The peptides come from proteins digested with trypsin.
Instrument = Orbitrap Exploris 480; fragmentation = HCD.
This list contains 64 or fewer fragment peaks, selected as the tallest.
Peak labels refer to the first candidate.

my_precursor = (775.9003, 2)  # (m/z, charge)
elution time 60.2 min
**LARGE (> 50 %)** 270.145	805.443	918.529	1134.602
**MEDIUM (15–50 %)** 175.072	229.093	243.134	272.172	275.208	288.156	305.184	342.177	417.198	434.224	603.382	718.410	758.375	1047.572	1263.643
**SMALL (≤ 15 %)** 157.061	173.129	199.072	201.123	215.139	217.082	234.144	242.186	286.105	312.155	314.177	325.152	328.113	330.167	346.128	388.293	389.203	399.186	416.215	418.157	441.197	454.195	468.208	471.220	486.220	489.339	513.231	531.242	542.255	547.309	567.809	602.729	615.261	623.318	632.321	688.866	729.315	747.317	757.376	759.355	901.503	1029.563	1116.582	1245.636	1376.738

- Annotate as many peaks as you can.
  275.21: y2 +KK, 388.29: y3 +L, 489.34: y4 +T, 603.38: y5 +N, 718.41: y6 +D, 805.44: y7 +S, 918.53: y8 +L, 1047.57: y9 +E, 1134.60: y10 +S, 567.81: y10++, 1263.64: y11 +E, 632.32: y11++, 1376.74: y12 +L, 688.87: y12++, 175.07: b2 +SS, 288.16: b3 +L, 417.20: b4 +E, 901.50: y8-NH3, 1029.56: y9-H2O, 1116.58: y10-H2O, 1245.64: y11-H2O, 623.32: y11-H2O++, 157.06: b2-H2O, 270.15: b3-H2O, 399.19: b4-H2O, 486.22: b5-H2O, 615.26: b6-H2O, 389.20: a4, 173.13: SL-CO internal, 199.07: ES-H2O internal, 201.12: SL internal, 215.14: TL internal, 217.08: ES internal, 242.19: LK internal, 243.13: LE internal, 312.16: SLE-H2O internal, 330.17: SLE internal, 418.16: SDNT internal

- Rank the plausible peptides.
  SSLESELSDNTLKK
Est. probability: 99%

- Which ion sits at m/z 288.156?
  The signal at m/z 288.156 corresponds to b3, namely the first 3 residues (SSL), charge 1+.

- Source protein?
  Vitelline membrane protein P90 (vmp90, R4I4E8), residues 333 to 346.

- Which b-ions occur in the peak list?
  b2, b3 and b4.

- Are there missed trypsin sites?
  1 skipped, after K13.